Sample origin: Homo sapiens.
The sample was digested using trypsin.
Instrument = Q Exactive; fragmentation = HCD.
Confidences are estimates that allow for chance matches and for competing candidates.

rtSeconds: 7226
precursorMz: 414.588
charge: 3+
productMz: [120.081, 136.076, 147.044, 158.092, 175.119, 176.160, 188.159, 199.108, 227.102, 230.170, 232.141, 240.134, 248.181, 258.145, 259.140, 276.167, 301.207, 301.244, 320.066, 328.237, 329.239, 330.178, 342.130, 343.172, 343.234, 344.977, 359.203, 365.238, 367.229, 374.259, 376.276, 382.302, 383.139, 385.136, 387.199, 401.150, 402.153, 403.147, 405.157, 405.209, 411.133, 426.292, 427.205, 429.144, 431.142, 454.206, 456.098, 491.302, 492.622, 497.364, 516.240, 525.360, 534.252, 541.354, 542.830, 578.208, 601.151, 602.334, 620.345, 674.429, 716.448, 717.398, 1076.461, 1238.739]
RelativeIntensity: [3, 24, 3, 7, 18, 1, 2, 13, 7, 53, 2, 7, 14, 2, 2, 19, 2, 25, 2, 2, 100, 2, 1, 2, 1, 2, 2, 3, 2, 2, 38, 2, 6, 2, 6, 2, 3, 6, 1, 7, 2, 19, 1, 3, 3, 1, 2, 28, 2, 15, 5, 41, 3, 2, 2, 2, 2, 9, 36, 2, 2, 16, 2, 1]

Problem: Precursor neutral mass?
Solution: With 1.00728 as the proton mass, (m/z − 1.00728) × 3 = 1240.742 Da.

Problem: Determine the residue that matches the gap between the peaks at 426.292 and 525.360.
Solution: The spacing comes out at 99.068. That corresponds to valine (V), residue mass 99.068.

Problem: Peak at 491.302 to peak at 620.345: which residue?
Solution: It works out to 129.043, which fits glutamate (E) (residue mass 129.043).

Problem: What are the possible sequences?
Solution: [TMT6plex]-VPVPEDK[TMT6plex] (confidence 0.99)

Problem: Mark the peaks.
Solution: 376.276 y1, 491.302 y2, 620.345 y3, 717.398 y4, 359.203 y4^2, 329.239 b1, 426.292 b2, 525.360 b3, 602.334 y3-H2O, 301.244 a1, 497.364 a3, 199.108 int PE-CO, 227.102 int PE, 342.130 int PED, 230.170 whole tag

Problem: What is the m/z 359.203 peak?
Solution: m/z 359.203 is assigned as y4^2, that is, the last 4 residues (PEDK), charge 2+.

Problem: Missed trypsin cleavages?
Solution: None were missed.

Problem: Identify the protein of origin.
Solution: ATP synthase peripheral stalk subunit d, mitochondrial (ATP5PD, O75947), residues 79 to 85.